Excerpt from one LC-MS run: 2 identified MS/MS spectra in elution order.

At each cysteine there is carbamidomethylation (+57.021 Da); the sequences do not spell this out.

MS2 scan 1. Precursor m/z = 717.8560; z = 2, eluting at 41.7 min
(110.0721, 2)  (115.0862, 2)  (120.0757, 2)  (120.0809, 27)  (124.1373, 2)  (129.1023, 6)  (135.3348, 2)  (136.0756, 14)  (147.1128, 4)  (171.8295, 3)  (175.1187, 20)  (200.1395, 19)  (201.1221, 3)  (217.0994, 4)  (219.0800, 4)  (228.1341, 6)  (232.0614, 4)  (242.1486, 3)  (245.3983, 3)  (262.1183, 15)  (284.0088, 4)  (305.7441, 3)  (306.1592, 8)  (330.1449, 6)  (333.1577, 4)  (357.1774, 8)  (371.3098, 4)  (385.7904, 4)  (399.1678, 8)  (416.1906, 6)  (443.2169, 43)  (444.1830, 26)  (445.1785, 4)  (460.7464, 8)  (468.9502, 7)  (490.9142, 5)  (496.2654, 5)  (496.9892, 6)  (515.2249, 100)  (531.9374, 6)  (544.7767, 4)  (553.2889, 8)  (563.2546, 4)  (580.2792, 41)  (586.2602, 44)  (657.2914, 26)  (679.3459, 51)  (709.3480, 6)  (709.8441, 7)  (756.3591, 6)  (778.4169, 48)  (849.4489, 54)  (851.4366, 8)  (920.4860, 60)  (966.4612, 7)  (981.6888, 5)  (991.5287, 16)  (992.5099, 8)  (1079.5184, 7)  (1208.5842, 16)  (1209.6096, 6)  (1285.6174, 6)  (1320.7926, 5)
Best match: [Gln->pyro-Glu]-QAFNAAAVVHHMR
P(correct): 99%
Runners-up: none
Ions assigned: 110.0721 [immonium H]; 120.0809 [immonium F]; 175.1187 [y1]; 242.1486 [int AAV]; 262.1183 [int FN]; 306.1592 [y2]; 330.1449 [b3]; 333.1577 [int AFN]; 416.1906 [a4]; 443.2169 [y3]; 444.1830 [b4]; 460.7464 [y8++]; 496.2654 [y9++]; 515.2249 [b5]; 544.7767 [y10-NH3++]; 553.2889 [y10++]; 563.2546 [y4-NH3]; 580.2792 [y4]; 586.2602 [b6]; 657.2914 [b7]; 679.3459 [y5]; 709.3480 [parent-NH3++]; 709.8441 [parent-NH3++ 13C]; 756.3591 [b8]; 778.4169 [y6]; 849.4489 [y7]; 920.4860 [y8]; 991.5287 [y9]

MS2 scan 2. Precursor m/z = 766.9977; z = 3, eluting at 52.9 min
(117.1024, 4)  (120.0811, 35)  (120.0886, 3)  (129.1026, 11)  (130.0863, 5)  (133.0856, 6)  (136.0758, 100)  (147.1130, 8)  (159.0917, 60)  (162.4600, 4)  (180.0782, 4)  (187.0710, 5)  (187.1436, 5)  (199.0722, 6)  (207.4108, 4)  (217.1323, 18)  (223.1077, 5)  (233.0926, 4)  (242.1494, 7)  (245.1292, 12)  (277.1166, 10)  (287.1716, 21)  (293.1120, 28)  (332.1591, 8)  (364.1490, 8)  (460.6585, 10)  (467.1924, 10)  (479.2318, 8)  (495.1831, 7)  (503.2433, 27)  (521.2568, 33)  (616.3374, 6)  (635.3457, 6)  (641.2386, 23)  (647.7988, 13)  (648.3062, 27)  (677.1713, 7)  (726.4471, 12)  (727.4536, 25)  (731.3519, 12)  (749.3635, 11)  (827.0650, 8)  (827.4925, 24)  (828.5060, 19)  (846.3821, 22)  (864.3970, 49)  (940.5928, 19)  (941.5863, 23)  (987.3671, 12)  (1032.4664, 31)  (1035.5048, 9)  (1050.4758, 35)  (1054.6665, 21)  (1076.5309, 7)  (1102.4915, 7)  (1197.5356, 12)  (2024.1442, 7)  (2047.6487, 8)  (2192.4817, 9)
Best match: EGYYEFESPFWDDISESAK
P(correct): 90%
Runners-up: none
Ions assigned: 120.0811 [immonium F]; 129.1026 [y1-H2O]; 130.0863 [y1-NH3]; 136.0758 [immonium Y]; 147.1130 [y1]; 159.0917 [immonium W]; 187.0710 [b2]; 217.1323 [int PF-CO]; 245.1292 [int PF]; 277.1166 [int EF]; 287.1716 [y3-H2O]; 293.1120 [int YE]; 332.1591 [int SPF]; 364.1490 [int FES]; 495.1831 [b4-H2O]; 503.2433 [y5-H2O]; 521.2568 [y5]; 616.3374 [y6-H2O]; 647.7988 [y11++]; 731.3519 [y7-H2O]; 749.3635 [y7]; 846.3821 [y8-H2O]; 864.3970 [y8]; 987.3671 [b8-H2O]; 1032.4664 [y9-H2O]; 1050.4758 [y9]; 1197.5356 [y10]

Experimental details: The sample was sourced from Homo sapiens. Proteolysis: trypsin. Fragmentation mode: HCD.